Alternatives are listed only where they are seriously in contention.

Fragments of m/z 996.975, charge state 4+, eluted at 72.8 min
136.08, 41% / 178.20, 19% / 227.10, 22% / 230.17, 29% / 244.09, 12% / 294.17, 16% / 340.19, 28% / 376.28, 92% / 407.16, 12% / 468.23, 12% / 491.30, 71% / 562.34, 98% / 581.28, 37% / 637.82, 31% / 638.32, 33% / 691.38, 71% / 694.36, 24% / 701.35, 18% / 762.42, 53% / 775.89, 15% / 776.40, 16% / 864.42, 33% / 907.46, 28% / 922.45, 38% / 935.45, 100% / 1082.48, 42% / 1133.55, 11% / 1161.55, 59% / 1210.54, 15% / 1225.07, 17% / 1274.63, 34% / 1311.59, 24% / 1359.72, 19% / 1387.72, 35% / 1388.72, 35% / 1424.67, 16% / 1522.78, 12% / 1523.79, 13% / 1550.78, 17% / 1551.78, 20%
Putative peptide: RHPYFYAPELLYYAEQYNEILTQC(+57.02)C(+57.02)AEADK(+229.16)
Confidence: very high
Modifications: carbamidomethylation on C24, carbamidomethylation on C25 and a TMT 6/10/11-plex tag on K30 | Formula: C178[13C]4H263N42[15N]O54S2 | Share of listed intensity explained: 97% | Cleavages seen: 18 of 29 | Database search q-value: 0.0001 | Measured neutral mass: 3983.871 Da
Assigned peaks:
136.08, 41% (imm. Y) / 178.20, 19% (none) / 227.10, 22% (int(PE)) / 230.17, 29% (intact tag) / 244.09, 12% (int(NE)) / 294.17, 16% (b2+) / 340.19, 28% (int(PEL)) / 376.28, 92% (y1+) / 407.16, 12% (int(YNE)) / 468.23, 12% (b7++) / 491.30, 71% (y2+) / 562.34, 98% (y3+) / 581.28, 37% (b9++) / 637.82, 31% (b10++) / 638.32, 33% (b10++ isotope) / 691.38, 71% (y4+) / 694.36, 24% (b11++) / 701.35, 18% (b5+) / 762.42, 53% (y5+) / 775.89, 15% (b12++) / 776.40, 16% (b12++ isotope) / 864.42, 33% (b6+) / 907.46, 28% (a7+) / 922.45, 38% (y6+) / 935.45, 100% (b7+) / 1082.48, 42% (y7+) / 1133.55, 11% (a9+) / 1161.55, 59% (b9+) / 1210.54, 15% (y8+) / 1225.07, 17% (none) / 1274.63, 34% (b10+) / 1311.59, 24% (y9+) / 1359.72, 19% (a11+) / 1387.72, 35% (b11+) / 1388.72, 35% (b11+ isotope) / 1424.67, 16% (y10+) / 1522.78, 12% (a12+) / 1523.79, 13% (a12+ isotope) / 1550.78, 17% (b12+) / 1551.78, 20% (b12+ isotope)

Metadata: Origin (species): Mus musculus. Sample details: run type: fraction series; material: liver; genotype: Hlcs floxed; time: 24 h fasted; tmt mix: eGFP-injected control and iCre-injected Hlcs liver knockout; fraction: 2. enzyme=trypsin. Fragmentation was carried out by HCD, with Orbitrap Fusion Lumos as the instrument.